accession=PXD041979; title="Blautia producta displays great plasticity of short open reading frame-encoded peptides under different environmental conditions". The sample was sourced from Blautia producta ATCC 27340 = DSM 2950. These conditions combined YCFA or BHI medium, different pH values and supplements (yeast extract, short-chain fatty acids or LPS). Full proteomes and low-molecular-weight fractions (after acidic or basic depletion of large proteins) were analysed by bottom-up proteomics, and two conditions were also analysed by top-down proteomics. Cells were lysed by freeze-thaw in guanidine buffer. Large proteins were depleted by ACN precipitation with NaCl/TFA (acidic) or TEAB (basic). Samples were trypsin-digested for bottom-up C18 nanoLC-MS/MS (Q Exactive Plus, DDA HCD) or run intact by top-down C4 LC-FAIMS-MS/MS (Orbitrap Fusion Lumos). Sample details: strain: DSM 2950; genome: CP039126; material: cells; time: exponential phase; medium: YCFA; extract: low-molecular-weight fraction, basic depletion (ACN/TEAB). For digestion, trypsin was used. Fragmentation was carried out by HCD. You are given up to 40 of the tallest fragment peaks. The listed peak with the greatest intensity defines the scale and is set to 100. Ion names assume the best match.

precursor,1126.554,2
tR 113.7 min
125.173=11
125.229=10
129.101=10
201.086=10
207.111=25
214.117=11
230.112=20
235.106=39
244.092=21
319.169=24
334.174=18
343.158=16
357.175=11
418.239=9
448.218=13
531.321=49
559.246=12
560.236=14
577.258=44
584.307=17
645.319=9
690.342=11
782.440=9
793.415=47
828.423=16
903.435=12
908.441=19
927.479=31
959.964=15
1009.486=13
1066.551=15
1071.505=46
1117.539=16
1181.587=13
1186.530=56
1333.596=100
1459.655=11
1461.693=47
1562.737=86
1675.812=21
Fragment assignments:
319.169	y3 +SGR
418.239	y4 +V
531.321	y5 +L
793.415	y7 +FD
908.441	y8 +D
1071.505	y9 +Y
1186.530	y10 +D
1333.596	y11 +F
1461.693	y12 +K
1562.737	y13 +T
1675.812	y14 +I
959.964	y16 2+ +NE
1009.486	y17 2+ +V
235.106	b2 +SF
334.174	b3 +V
448.218	b4 +N
577.258	b5 +E
690.342	b6 +I
1066.551	b9 +TKF
1181.587	b10 +D
1459.655	b12 +YD
559.246	b5-H2O
560.236	b5-NH3
207.111	a2
1117.539	precursor-H2O 2+
214.117	int. VN
244.092	int. NE
343.158	int. VNE
357.175	int. NEI
ID: SFVNEITKFDYDFDLVSGR
Estimated confidence: fairly confident
Runners-up: none found
Modifications: none; Calculated mass: 2251.0797 Da; Intensity explained: 84%; Backbone bonds with an ion: 14 of 18; Organism: Blautia producta; Precursor neutral mass: 2251.093 Da; Order not shown by the fragments: S1-F2, F13-D14, S17-R19